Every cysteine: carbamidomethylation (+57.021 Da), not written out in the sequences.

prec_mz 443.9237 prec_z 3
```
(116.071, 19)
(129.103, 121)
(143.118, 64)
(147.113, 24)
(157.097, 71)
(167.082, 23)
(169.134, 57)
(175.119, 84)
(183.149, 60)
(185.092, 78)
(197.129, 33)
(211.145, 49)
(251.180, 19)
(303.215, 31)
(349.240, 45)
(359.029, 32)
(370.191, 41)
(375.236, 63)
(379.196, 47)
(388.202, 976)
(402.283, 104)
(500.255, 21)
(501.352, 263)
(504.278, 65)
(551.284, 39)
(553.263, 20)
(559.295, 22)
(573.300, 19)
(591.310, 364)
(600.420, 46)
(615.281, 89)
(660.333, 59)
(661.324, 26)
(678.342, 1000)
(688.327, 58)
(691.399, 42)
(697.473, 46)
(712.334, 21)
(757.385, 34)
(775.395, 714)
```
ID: EM[Oxidation]KLDPVVVKR
Confidence: 99%
Formula: C58H104N16O17S
Mass error: +0.5 ppm
Backbone bonds with an ion: 6 of 10
Neutral mass: 1328.749 Da
Residues the ladder does not order: E1-D5
Fragment annotation: 175.12 y1+; 251.18 y4++; 303.22 y2+; 349.24 y6++; 402.28 y3+; 500.26 b4-H2O+; 501.35 y4+; 600.42 y5+; 615.28 b5-H2O+; 697.47 y6+; 712.33 b6-H2O+

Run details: The sample derives from Borreliella burgdorferi. Cultured spirochetes; membrane proteins enriched by surface biotinylation, total proteome fractionated by high pH reversed-phase chromatography; tryptic digests analysed by LC-MS/MS (Q Exactive and other instruments). Experimental condition: run type: fraction series; strain: B31-5A4; extract: total proteome, high pH reversed-phase fractionation; fraction: fraction 8.